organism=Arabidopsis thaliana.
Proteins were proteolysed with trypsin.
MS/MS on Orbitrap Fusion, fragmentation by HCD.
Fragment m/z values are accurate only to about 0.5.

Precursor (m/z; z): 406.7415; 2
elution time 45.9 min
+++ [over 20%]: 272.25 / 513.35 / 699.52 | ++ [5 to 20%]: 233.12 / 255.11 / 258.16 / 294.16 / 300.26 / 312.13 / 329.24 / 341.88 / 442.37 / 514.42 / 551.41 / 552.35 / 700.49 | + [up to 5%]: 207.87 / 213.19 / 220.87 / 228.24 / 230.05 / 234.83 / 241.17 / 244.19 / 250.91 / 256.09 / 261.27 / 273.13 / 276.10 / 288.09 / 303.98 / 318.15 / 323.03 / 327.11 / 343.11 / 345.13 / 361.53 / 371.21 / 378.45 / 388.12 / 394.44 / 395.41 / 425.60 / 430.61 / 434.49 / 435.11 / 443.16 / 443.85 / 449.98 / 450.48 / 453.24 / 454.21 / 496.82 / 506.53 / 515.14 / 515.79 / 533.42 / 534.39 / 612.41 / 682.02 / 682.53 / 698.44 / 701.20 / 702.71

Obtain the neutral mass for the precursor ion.
811.468 Da, i.e. (m/z − 1.00728) × 2.

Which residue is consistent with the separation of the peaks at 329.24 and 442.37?
Gap: 113.13 | Match: leucine or isoleucine (L/I) | Residue mass: 113.08

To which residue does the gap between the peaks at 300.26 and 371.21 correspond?
The spacing comes out at 70.95. That corresponds to alanine (A), residue mass 71.04.

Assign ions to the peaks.
329.24 y3 +GPR | 442.37 y4 +L | 513.35 y5 +A | 699.52 y6 +W | 300.26 b2 +IW | 371.21 b3 +A | 682.53 y6-17 | 272.25 y2 or a2 | 514.42 y5 iso1 | 700.49 y6 iso1

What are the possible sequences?
IWALGPR, very strong, 99%

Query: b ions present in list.
b2 and b3.

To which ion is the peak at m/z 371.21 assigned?
For m/z 371.21, the assignment is b3: the first 3 residues (IWA), charge 1+.